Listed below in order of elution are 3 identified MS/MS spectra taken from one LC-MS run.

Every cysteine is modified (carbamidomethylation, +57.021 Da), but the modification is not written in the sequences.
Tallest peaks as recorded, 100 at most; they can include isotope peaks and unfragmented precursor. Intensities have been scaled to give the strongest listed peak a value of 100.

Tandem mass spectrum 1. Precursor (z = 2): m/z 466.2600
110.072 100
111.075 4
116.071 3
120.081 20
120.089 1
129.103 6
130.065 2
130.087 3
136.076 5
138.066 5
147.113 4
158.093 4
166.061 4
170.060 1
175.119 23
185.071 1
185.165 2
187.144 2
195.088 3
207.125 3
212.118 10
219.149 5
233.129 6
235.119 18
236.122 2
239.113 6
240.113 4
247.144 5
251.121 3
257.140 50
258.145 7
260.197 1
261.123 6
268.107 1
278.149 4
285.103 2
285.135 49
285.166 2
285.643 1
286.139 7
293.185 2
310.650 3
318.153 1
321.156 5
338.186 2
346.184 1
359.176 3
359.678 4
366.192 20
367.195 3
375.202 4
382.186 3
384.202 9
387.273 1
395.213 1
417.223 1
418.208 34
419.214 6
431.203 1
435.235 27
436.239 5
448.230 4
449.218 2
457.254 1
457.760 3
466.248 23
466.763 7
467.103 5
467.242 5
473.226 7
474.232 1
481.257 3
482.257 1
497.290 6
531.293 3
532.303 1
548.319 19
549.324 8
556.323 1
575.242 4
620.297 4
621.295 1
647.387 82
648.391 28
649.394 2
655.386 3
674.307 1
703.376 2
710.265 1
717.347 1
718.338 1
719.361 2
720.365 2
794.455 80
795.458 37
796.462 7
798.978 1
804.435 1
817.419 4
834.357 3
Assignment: HFVIPYR 0.99
Fragment ions: 175.12 y1, 338.19 y2, 435.24 y3, 548.32 y4, 647.39 y5, 794.46 y6, 285.14 b2, 384.20 b3, 497.29 b4, 158.09 y1-NH3, 321.16 y2-NH3, 417.22 y3-H2O, 418.21 y3-NH3, 531.29 y4-NH3, 366.19 b3-H2O, 257.14 a2, 457.25 precursor-H2O²⁺, 219.15 internal FV-CO, 233.13 internal PY-CO, 247.14 internal FV, 261.12 internal PY, 110.07 immonium H, 120.08 immonium F, 136.08 immonium Y, 111.08 immonium H M+1, 258.15 a2 M+1, 286.14 b2 M+1, 367.20 b3-H2O M+1, 419.21 y3-NH3 M+1, 436.24 y3 M+1, 549.32 y4 M+1, 648.39 y5 M+1, 649.39 y5 M+2, 795.46 y6 M+1, 796.46 y6 M+2

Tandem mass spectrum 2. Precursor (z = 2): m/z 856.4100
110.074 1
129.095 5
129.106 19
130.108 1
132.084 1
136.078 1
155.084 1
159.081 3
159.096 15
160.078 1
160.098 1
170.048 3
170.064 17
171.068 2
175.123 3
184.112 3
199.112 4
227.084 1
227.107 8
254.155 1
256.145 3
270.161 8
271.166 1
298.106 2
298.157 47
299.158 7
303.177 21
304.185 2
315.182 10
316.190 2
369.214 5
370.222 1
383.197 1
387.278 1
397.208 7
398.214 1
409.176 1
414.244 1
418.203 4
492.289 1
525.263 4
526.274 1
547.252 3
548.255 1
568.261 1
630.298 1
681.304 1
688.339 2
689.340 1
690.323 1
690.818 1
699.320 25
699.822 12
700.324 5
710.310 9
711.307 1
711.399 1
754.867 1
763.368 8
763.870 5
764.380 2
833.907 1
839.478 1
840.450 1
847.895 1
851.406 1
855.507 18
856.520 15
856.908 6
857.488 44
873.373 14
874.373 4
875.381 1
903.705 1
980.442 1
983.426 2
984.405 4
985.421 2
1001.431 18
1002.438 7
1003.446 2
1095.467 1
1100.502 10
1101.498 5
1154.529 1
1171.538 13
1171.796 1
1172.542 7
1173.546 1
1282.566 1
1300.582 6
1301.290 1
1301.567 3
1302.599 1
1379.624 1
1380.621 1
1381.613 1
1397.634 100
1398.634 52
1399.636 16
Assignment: WKPEAVQYYEDGAR 0.99
Fragment ions: 303.18 y3, 418.20 y4, 547.25 y5, 710.31 y6, 873.37 y7, 1001.43 y8, 1100.50 y9, 1171.54 y10, 1300.58 y11, 1397.63 y12, 699.32 y12²⁺, 763.37 y13²⁺, 315.18 b2, 983.43 y8-H2O, 984.41 y8-NH3, 1282.57 y11-H2O, 1379.62 y12-H2O, 298.16 b2-NH3, 847.90 precursor-NH3²⁺, 397.21 internal PEAV, 525.26 internal PEAVQ, 299.16 b2-NH3 M+1, 398.21 internal PEAV M+1, 548.26 y5 M+1, 699.82 y12²⁺ M+1, 700.32 y12²⁺ M+2, 711.31 y6 M+1, 763.87 y13²⁺ M+1, 874.37 y7 M+1, 875.38 y7 M+2, 1002.44 y8 M+1, 1003.45 y8 M+2, 1101.50 y9 M+1, 1172.54 y10 M+1, 1173.55 y10 M+2, 1398.63 y12 M+1, 1399.64 y12 M+2

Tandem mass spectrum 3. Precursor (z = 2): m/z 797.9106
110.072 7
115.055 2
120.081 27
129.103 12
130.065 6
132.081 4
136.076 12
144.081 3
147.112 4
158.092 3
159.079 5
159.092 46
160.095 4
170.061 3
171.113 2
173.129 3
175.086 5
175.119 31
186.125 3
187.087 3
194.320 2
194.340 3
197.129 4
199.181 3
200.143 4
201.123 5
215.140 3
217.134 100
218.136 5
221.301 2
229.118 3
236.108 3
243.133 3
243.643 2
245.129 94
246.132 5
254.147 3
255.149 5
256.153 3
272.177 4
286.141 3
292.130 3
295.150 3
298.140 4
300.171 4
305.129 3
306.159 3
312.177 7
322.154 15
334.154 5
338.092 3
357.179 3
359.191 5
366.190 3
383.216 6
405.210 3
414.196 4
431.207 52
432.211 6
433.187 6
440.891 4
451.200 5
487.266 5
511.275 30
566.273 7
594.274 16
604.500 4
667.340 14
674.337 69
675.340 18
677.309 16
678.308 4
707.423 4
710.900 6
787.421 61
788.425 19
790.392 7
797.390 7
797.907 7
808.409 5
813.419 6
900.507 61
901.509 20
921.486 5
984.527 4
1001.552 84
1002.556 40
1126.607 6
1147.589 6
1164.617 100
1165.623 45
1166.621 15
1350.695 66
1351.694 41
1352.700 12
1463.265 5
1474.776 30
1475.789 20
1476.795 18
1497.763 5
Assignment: PFWYTLLYQAHR 0.99
Fragment ions: 175.12 y1, 312.18 y2, 383.22 y3, 511.28 y4, 674.34 y5, 787.42 y6, 900.51 y7, 1001.55 y8, 1164.62 y9, 1350.70 y10, 1497.76 y11, 245.13 b2, 431.21 b3, 594.27 b4, 808.41 b6, 921.49 b7, 158.09 y1-NH3, 295.15 y2-NH3, 366.19 y3-NH3, 984.53 y8-NH3, 1147.59 y9-NH3, 667.34 y10-NH3²⁺, 677.31 b5-H2O, 790.39 b6-H2O, 217.13 a2, 566.27 a4, 797.91 precursor²⁺, 197.13 internal TL-H2O, 215.14 internal TL, 292.13 internal YQ, 306.16 internal FW-CO, 334.15 internal FW, 433.19 internal WYT-H2O, 451.20 internal WYT, 110.07 immonium H, 120.08 immonium F, 136.08 immonium Y, 159.09 immonium W, 160.10 immonium W M+1, 218.14 a2 M+1, 246.13 b2 M+1, 432.21 b3 M+1, 675.34 y5 M+1, 678.31 b5-H2O M+1, 788.43 y6 M+1, 901.51 y7 M+1, 1002.56 y8 M+1, 1165.62 y9 M+1, 1166.62 y9 M+2, 1351.69 y10 M+1, 1352.70 y10 M+2

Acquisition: The sample under study is from Homo sapiens. Tandem mass spectra were obtained by HCD.